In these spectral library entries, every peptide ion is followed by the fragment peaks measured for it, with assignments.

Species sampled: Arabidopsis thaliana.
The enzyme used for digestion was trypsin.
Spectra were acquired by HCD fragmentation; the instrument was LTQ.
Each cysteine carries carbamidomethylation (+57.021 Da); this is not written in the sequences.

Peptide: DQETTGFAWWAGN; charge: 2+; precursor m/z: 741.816
101.0711 / 8.2 Q immonium
102.0550 / 7.1 E immonium
110.0712 / 8.1
120.0806 / 37.6 F immonium
127.0499 / 5.1
129.0656 / 8.7 int. AG
129.1019 / 22.3
130.0648 / 33.2
133.0604 / 99.4 y1
136.0752 / 32.2
147.1124 / 6.7
156.0762 / 9.1
159.0911 / 100.0 W immonium
169.0966 / 7.0
173.0553 / 47.3 y2-NH3
175.1191 / 7.2
185.1642 / 7.9
187.0862 / 6.9
187.1433 / 4.9
190.0815 / 55.0 y2
193.0965 / 5.1
199.1796 / 12.9
201.1225 / 7.9
214.0986 / 6.3
215.1381 / 6.2
216.0973 / 5.5 a2
226.0815 / 5.4 b2-H2O
227.0650 / 10.9 b2-NH3
227.1021 / 6.5
227.1746 / 9.6
228.1335 / 12.1
229.1546 / 8.5
230.1288 / 13.9 int. AW-CO
244.0917 / 42.3 b2
258.1239 / 36.9 int. AW
261.1189 / 34.7 y3
263.1378 / 22.5
272.1231 / 8.0
279.1333 / 6.1
288.1569 / 7.0
302.1486 / 22.2
315.1432 / 13.6 int. WAG
332.1594 / 17.8
341.2171 / 17.4
343.1610 / 6.8
345.1719 / 9.4 int. WW-CO
373.1302 / 7.3 b3
373.1665 / 9.8 int. WW
401.2388 / 15.6
408.1913 / 6.6
410.2058 / 6.6
430.1696 / 11.3 y4-NH3
444.2022 / 15.2 int. AWW
447.1968 / 25.9 y4
451.2324 / 14.5
474.1823 / 5.1 b4
479.2281 / 13.2
515.2399 / 5.0 int. AWWA
551.2557 / 16.3
557.2153 / 5.0 b5-H2O
633.2717 / 6.9 y5
779.3170 / 5.1 b7
832.3369 / 5.0 b8-H2O
850.3550 / 6.8 b8
Conf.: 99%